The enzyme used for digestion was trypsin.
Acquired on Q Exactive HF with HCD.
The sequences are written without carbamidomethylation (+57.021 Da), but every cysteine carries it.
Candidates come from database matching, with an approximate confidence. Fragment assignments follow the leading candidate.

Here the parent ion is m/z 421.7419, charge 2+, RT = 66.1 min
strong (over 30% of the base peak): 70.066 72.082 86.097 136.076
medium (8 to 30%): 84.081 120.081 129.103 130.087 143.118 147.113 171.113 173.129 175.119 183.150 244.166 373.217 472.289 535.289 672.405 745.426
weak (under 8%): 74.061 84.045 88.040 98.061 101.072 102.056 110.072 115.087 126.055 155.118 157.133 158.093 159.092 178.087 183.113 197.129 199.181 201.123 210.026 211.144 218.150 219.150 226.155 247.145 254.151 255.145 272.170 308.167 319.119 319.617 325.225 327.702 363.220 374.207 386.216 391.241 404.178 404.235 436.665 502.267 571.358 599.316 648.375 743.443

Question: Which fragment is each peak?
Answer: immonium P 70.066, immonium Q-17 84.045, immonium K-17 84.081, immonium L/I 86.097, immonium Q 101.072, y1-18 129.103, y1-17 130.087, immonium Y 136.076, y1 147.113, y2-18 226.155, y2 244.166, y6^2 373.217, int PIY 374.207, int PIYQ 502.267, y4 535.289, b5 599.316, y5 648.375, y6 745.426

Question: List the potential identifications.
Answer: PPIYQPK (very strong)

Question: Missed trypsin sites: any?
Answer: There are none.